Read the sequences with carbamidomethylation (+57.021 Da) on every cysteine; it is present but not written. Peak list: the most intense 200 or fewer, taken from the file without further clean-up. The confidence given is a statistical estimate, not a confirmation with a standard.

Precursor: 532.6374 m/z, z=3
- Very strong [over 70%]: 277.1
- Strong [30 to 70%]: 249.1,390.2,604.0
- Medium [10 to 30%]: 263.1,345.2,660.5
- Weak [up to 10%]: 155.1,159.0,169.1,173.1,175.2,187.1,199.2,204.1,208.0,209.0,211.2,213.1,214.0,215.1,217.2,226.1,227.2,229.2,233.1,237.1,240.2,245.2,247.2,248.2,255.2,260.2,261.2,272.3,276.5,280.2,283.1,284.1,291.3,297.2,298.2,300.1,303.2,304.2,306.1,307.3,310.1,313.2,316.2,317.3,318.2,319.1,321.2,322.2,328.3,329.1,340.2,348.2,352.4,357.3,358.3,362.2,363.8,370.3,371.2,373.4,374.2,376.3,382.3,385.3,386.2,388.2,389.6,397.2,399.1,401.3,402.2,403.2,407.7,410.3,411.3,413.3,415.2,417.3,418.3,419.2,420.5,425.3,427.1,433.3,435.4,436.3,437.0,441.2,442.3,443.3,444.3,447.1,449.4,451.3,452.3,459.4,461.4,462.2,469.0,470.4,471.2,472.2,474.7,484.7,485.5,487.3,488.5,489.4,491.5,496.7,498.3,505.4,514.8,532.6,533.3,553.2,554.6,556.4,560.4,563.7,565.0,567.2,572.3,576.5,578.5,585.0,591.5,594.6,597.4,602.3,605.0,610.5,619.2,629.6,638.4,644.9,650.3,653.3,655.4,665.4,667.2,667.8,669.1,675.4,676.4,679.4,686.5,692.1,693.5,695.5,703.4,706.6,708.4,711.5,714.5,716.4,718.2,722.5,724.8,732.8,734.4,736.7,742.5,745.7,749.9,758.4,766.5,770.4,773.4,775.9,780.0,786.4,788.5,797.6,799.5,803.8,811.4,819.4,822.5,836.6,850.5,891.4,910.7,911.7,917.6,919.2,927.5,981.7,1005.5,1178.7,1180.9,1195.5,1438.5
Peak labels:
y4^2+	277.1
y8^2+	496.7
b2 +ML	245.2
b4 +LM	489.4
b11^2+	660.5
y7-18^2+	459.4
b6-18^2+	322.2
b10^2+ or b5	604.0
Candidates, best first:
1) MLLMDGVKRYLTR 0.90
PTMs: none | Chemical formula: C70H122N20O18S2 | Calculated mass: 1594.8687 Da | Mass error: +13.5 ppm | Matched intensity: 31% | Backbone bonds with an ion: 5 of 12

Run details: This one is from Leishmania donovani. Recorded for this sample: strain: HU3; material: promastigote cells; time: mid-logarithmic growth phase; medium: RPMI with 10% fetal bovine serum and hemin. Protease: trypsin. The spectra were recorded on LTQ Orbitrap Velos. Expect fragment mass errors of up to 0.5 m/z.